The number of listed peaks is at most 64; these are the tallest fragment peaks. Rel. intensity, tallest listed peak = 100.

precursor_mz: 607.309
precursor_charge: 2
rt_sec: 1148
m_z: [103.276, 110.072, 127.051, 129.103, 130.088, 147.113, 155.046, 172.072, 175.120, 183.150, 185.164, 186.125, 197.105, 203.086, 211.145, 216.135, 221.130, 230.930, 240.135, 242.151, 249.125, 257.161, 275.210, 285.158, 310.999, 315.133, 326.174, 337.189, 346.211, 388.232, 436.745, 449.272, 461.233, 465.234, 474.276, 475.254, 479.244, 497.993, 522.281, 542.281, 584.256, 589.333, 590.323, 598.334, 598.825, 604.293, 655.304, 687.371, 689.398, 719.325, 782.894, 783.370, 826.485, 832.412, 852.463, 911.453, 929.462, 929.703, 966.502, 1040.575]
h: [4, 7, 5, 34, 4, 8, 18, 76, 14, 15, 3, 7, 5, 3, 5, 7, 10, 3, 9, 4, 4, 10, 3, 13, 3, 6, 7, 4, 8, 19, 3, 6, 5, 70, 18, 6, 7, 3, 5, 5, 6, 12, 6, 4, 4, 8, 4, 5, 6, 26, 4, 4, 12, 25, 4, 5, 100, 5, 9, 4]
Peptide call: GNLPLDEEAGAK
Est. probability: 99%
Formula: C51H84N14O20
Calculated monoisotopic mass: 1212.5986 Da
Intensity explained: 63%
Bond coverage: 8 of 11
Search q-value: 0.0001
Residues the ladder does not order: G1-N2, A9-A11
Peak annotations:
y1: 147.113
y4: 346.211
y5: 475.254
y6: 604.293
y7: 719.325
y8: 832.412
y9: 929.462
y9^2: 465.234
b2: 172.072
b3: 285.158
y1-18: 129.103
y1-17: 130.088
y9-18: 911.453
b2-17: 155.046
a3: 257.161
int. LP-28: 183.150
int. LP: 211.145
int. PLD: 326.174
int. PLDEE: 584.256

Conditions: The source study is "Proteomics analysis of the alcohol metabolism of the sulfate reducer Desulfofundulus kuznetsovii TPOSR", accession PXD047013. The sample is from Desulfofundulus sp. TPOSR. The sample: strain: TPOSR (DSM 110707); genome: GCF_011393055.1; material: cells; treatment: lactate (20 mM) as electron donor; time: mid-exponential phase. The digestion used trypsin. Peptides were fragmented with HCD and the spectra were recorded on Orbitrap Exploris 480.